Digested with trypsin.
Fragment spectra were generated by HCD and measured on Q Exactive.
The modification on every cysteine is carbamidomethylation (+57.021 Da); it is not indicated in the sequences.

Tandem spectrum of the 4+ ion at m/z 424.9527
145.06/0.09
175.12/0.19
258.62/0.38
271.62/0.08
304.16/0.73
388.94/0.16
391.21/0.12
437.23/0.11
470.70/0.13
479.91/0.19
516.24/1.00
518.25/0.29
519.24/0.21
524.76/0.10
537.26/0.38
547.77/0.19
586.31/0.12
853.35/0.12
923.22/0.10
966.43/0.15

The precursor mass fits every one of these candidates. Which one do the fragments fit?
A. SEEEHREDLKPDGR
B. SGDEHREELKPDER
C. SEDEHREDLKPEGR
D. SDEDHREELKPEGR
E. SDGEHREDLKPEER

B = SGDEHREELKPDER. b and y ions matched in the spectrum: 2 for A, 11 for B, 2 for C, 2 for D and 6 for E.

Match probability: 99%
Assignments: 516.24 y4; 304.16 y2; 537.26 y13^3; 258.62 y4^2; 518.25 y12^3; 479.91 y11^3; 175.12 y1; 388.94 y12^4; 470.70 b8^2; 586.31 y9^2; 391.21 y9^3; 145.06 b2